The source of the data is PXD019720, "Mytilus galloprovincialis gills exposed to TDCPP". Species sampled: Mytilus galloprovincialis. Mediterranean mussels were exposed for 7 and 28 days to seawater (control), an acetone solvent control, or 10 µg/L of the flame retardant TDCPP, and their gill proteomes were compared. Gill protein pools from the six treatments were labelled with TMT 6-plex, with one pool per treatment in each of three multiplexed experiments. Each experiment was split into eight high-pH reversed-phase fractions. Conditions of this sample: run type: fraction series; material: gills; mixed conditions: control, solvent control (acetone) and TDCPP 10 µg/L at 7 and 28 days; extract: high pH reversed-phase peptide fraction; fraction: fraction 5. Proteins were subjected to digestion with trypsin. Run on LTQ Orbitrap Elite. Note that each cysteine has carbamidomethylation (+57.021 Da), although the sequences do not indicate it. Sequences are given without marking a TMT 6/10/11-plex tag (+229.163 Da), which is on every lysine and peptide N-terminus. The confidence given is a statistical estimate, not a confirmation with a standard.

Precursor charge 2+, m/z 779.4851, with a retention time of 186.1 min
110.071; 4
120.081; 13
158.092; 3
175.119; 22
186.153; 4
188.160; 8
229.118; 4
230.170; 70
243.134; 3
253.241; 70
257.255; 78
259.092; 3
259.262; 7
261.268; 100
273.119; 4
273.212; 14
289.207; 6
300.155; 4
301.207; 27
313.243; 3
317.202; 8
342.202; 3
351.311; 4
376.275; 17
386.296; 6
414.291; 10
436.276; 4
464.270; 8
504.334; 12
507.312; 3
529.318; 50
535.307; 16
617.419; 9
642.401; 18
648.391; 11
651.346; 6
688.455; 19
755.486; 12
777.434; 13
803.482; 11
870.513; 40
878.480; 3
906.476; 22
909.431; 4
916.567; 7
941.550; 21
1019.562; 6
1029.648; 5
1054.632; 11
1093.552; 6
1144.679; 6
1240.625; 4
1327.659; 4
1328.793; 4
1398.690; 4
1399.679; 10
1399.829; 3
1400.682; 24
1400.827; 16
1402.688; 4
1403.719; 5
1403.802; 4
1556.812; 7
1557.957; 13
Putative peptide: AIDLLDALQK (very high, 99%)
Calculated monoisotopic mass: 1556.9543 Da | Error: +0.8 ppm | Share of listed intensity explained: 42% | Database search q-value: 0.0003 | Protein match: Protein lin-7 homolog (MGAL_10B090733, A0A8B6GKF6) | Position in protein: 18-27 | Observed mass: 1556.956 Da
Fragment annotation: 376.275 -> y1, 504.334 -> y2, 617.419 -> y3, 688.455 -> y4, 803.482 -> y5, 916.567 -> y6, 1029.648 -> y7, 1144.679 -> y8, 301.207 -> b1, 414.291 -> b2, 529.318 -> b3, 642.401 -> b4, 755.486 -> b5, 870.513 -> b6, 941.550 -> b7, 1054.632 -> b8, 273.212 -> a1, 386.296 -> a2, 1557.957 -> prec, 300.155 -> internal LDA, 342.202 -> internal IDL, 230.170 -> intact tag